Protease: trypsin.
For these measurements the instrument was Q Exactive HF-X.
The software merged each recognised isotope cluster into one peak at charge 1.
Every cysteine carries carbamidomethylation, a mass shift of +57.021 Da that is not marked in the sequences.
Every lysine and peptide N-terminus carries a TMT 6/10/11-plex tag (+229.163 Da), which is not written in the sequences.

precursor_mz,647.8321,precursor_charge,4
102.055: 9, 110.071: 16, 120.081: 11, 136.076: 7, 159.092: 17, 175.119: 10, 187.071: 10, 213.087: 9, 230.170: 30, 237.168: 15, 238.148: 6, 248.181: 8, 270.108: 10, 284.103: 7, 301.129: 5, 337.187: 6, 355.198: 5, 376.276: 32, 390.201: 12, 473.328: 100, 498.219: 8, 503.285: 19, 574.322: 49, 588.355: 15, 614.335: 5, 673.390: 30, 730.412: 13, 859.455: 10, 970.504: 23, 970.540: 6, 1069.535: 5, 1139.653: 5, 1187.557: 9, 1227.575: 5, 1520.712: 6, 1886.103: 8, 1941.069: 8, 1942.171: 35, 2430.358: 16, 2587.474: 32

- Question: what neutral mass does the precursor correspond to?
  2587.299 Da, i.e. (m/z − 1.00728) × 4.

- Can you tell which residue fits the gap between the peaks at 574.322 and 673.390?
  The step is 99.068; valine (V) has residue mass 99.068 and matches it.

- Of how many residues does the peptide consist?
  Peptide length = 20 residues.

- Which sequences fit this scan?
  {"CIAVGESDGSIWNPDGIDPK": "99%"}

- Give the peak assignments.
  376.276 is y1; 473.328 is y2; 237.168 is y2(2+); 588.355 is y3; 970.540 is y7; 390.201 is b1; 503.285 is b2; 574.322 is b3; 673.390 is b4; 730.412 is b5; 859.455 is b6; 1187.557 is b10-H2O; 187.071 is internal-GE; 213.087 is internal-PD; 270.108 is internal-PDG; 301.129 is internal-WN; 498.219 is internal-PDGID; 102.055 is imm(E); 159.092 is imm(W); 230.170 is cleaved tag

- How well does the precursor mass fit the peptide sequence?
  The calculated m/z is 647.8321, so the error is 0.0 ppm.